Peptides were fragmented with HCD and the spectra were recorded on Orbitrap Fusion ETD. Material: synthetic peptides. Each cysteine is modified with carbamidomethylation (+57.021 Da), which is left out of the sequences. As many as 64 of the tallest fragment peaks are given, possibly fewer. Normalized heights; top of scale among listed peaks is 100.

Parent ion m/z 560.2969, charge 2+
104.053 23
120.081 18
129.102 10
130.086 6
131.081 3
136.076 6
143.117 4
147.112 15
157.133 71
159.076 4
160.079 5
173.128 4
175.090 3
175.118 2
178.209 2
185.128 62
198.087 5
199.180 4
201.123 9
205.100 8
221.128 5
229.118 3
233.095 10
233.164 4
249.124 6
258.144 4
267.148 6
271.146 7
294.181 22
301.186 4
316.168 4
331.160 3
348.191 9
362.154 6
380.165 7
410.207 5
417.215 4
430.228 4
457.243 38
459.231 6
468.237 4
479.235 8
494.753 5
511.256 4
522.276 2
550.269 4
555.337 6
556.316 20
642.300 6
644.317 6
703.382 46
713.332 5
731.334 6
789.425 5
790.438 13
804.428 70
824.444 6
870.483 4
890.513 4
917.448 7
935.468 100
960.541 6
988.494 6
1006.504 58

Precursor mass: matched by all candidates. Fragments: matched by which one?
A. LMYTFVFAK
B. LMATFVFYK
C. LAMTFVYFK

Select C (LAMTFVYFK). Matches (b and y ions) = 2 for A, 8 for B and 12 for C.

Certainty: 0.99
Assigned peaks:
imm(M) 104.053
imm(F) 120.081
y1-18 129.102
y1-17 130.086
imm(Y) 136.076
y1 147.112
a2 157.133
b2 185.128
MT-28 internal 205.100
TF-28 internal 221.128
MT internal 233.095
TF internal 249.124
y2 294.181
b3 316.168
TFV internal 348.191
MTF-18 internal 362.154
MTF internal 380.165
FVY internal 410.207
b4 417.215
y3 457.243
y7-18^2 459.231
y7^2 468.237
MTFV internal 479.235
y8-18^2 494.753
TFVY internal 511.256
y4 556.316
y5 703.382
y6 804.428
y7 935.468
y8-18 988.494
y8 1006.504